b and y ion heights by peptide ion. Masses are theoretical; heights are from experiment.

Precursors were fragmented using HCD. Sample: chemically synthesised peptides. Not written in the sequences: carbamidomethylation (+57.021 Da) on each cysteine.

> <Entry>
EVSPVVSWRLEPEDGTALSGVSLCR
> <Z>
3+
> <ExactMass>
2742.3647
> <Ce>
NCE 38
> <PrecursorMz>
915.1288
      mass    int (%) assignment
--------------------------------
   175.119         45        y1+
   229.118         23        b2+
   316.150          4        b3+
   335.150         11        y2+
   448.234          9        y3+
   512.271          9        b5+
   535.266         31        y4+
   634.334         14        y5+
   690.370          3      b12++
   691.356         52        y6+
   778.388        100        y7+
   891.472         43        y8+
   930.468          4      y17++
   962.509         30        y9+
  1023.507          7      y18++
  1040.552          5        b9+
  1063.556          6       y10+
  1067.023         19      y19++
  1116.557         14      y20++
  1120.578         61       y11+
  1148.576          3      b22++
  1166.092          4      y21++
  1214.618         20      y22++
  1235.605         15       y12+
  1258.134          7      y23++
  1282.679          9       b11+
  1364.647          4       y13+
  1461.700         24       y14+
  1703.827          3       y16+

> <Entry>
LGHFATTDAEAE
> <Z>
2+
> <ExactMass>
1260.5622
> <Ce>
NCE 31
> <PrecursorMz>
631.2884
      mass    int (%) assignment
--------------------------------
   148.060         79        y1+
   219.098        100        y2+
   308.172         16        b3+
   314.166          1       b6++
   348.140          3        y3+
   422.203         31       b8++
   455.240         15        b4+
   457.722         23       b9++
   522.243         18      b10++
   526.277         23        b5+
   557.762          2      b11++
   627.325         17        b6+
   728.373          9        b7+
   736.300          2        y7+
   843.400         40        b8+
   914.437         58        b9+
  1043.479         55       b10+
  1114.516         12       b11+

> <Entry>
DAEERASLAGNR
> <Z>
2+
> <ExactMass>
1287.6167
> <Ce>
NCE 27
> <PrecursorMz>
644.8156
      mass    int (%) assignment
--------------------------------
   175.119          6        y1+
   187.071          2        b2+
   346.183          3        y3+
   417.220          4        y4+
   422.741         16       y8++
   487.262         49       y9++
   587.302        100      y11++
   601.258          5        b5+
   617.337          4        y6+
   688.374         10        y7+
   872.411          2        b8+
   943.448          5        b9+
  1000.469          4       b10+
  1114.512          8       b11+

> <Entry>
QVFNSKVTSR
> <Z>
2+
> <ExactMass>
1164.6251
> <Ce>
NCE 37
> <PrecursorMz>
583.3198
      mass    int (%) assignment
--------------------------------
   175.119         20        y1+
   228.134         12        b2+
   262.151          6        y2+
   295.685          3       y5++
   339.201          7       y6++
   363.199         24        y3+
   375.203          2        b3+
   396.222          9       y7++
   462.267         35        y4+
   469.756          8       y8++
   590.362         22        y5+
   677.394         40        y6+
   791.437         46        y7+
   938.505        100        y8+
  1037.574          6        y9+

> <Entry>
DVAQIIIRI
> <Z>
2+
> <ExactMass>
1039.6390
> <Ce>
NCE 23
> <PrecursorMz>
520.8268
      mass    int (%) assignment
--------------------------------
   132.102          6        y1+
   215.103         88        b2+
   286.140         32        b3+
   288.203         34        y2+
   378.261         13       y6++
   401.287         32        y3+
   413.779         44       y7++
   414.198         41        b4+
   455.279         25       b8++
   514.371         94        y4+
   527.282         29        b5+
   627.455         95        y5+
   640.366         17        b6+
   753.451         11        b7+
   755.514         56        y6+
   826.551        100        y7+
   909.552          5        b8+

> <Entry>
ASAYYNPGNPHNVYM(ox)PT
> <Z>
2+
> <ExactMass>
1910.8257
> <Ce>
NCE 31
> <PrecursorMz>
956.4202
      mass    int (%) assignment
--------------------------------
   120.066          2        y1+
   159.076          3        b2+
   217.118        100        y2+
   230.114         12        b3+
   364.154         15        y3+
   393.177         19        b4+
   527.217          2        y4+
   556.240          7        b5+
   670.283          9        b6+
   877.387          4        y7+
   974.440         17        y8+
  1145.504          4       y10+
  1172.512          1       b11+
  1242.557         31       y11+
  1286.555          2       b12+
  1356.600          7       y12+
  1385.623          4       b13+
  1519.663          2       y13+
  1548.687          3       b14+
  1695.722          3       b15+

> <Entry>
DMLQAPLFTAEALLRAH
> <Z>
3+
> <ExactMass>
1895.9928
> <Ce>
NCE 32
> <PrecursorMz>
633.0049
      mass    int (%) assignment
--------------------------------
   156.077        100        y1+
   227.114          9        y2+
   247.075         74        b2+
   360.159         22        b3+
   383.215         17        y3+
   491.277         16       y9++
   496.299         16        y4+
   564.812         10      y10++
   609.383         20        y5+
   621.354         10      y11++
   669.880         70      y12++
   680.420         24        y6+
   705.399         48      y13++
   769.428         16      y14++
   809.463         32        y7+
   880.500         35        y8+
   981.548         31        y9+
  1128.616         25       y10+
  1338.753         14       y12+

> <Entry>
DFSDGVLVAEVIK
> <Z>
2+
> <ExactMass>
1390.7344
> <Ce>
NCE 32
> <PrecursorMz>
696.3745
      mass    int (%) assignment
--------------------------------
   147.113         11        y1+
   260.197         16        y2+
   263.103         47        b2+
   350.135         11        b3+
   359.265         15        y3+
   465.162          4        b4+
   488.308         15        y4+
   522.183         13        b5+
   559.345         42        y5+
   621.251          8        b6+
   658.413         44        y6+
   734.336          3        b7+
   771.497        100        y7+
   833.404          1        b8+
   927.587         37        y9+
  1042.614         28       y10+
  1129.646         52       y11+

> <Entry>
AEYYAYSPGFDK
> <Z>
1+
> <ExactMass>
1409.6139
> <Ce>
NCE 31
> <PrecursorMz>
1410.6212
      mass    int (%) assignment
--------------------------------
   147.113          2        y1+
   201.087          5        b2+
   262.140          8        y2+
   364.150         17        b3+
   409.208          9        y3+
   466.230          7        y4+
   527.214          8        b4+
   563.282        100        y5+
   598.251         13        b5+
   650.314         43        y6+
   761.314          3        b6+
   813.378         13        y7+
   848.346          3        b7+
   884.415         10        y8+
  1047.478          5        y9+
  1210.542          4       y10+

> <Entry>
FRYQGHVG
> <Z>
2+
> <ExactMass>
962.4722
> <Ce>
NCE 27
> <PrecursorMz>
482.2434
      mass    int (%) assignment
--------------------------------
   175.108         12        y2+
   312.167          2        y3+
   395.193        100       b6++
   444.727         35       b7++
   595.299          5        b4+
   652.320         10        b5+
   789.379         38        b6+

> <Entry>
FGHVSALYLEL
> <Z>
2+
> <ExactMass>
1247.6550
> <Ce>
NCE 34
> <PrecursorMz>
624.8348
      mass    int (%) assignment
--------------------------------
   132.102         26        y1+
   261.145         12        y2+
   342.156         22        b3+
   356.692          3       b7++
   374.229          3        y3+
   438.224          6       b8++
   441.224         15        b4+
   528.257          8        b5+
   599.294         26        b6+
   712.378         75        b7+
   875.441        100        b8+
   988.525         19        b9+
  1117.568          6       b10+

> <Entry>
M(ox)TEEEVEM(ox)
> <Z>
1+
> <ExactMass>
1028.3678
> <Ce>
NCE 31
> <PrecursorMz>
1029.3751
      mass    int (%) assignment
--------------------------------
   166.053         35        y1+
   249.090        100        b2+
   295.096         47        y2+
   378.133         57        b3+
   394.164         24        y3+
   507.176         63        b4+
   636.218         93        b5+
   735.287         22        b6+

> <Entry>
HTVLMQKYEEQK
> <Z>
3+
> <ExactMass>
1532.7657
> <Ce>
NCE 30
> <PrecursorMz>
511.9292
      mass    int (%) assignment
--------------------------------
   147.113         32        y1+
   239.114         40        b2+
   275.171         30        y2+
   338.182         20        b3+
   348.664         10       y5++
   404.214         15        y3+
   412.711         18       y6++
   451.266         75        b4+
   533.257         32        y4+
   542.261          2       y8++
   565.787         10       b9++
   582.307         48        b5+
   598.803         15       y9++
   630.308         15      b10++
   648.337         20      y10++
   694.337         10      b11++
   696.320        100        y5+
   698.861         45      y11++
   710.365         35        b6+
   824.415         50        y6+
   952.473          5        y7+
  1083.514          5        y8+

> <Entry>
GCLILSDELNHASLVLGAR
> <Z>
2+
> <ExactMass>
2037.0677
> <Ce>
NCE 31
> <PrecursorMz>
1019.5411
      mass    int (%) assignment
--------------------------------
   175.119          8        y1+
   218.059         46        b2+
   246.156          3        y2+
   303.178         15        y3+
   331.143        100        b3+
   416.262         16        y4+
   444.228         35        b4+
   462.275          2       y9++
   515.330         12        y5+
   519.296          2      y10++
   557.312          7        b5+
   575.838          1      y11++
   628.414          7        y6+
   640.359          5      y12++
   644.344          3        b6+
   697.873          4      y13++
   715.446         24        y7+
   741.389         20      y14++
   759.371          1        b7+
   786.483         30        y8+
   797.931         26      y15++
   854.473         15      y16++
   888.413          4        b8+
   911.015         10      y17++
   923.542         28        y9+
   991.030          2      y18++
  1001.497          4        b9+
  1037.585         33       y10+
  1150.669         21       y11+
  1252.599          7       b11+
  1279.712         20       y12+
  1323.636          6       b12+
  1394.739         25       y13+
  1410.668          2       b13+
  1481.771         63       y14+
  1523.752          3       b14+
  1594.855         45       y15+
  1622.821          4       b15+
  1707.939          8       y16+
  1735.905          2       b16+
  1821.023          1       y17+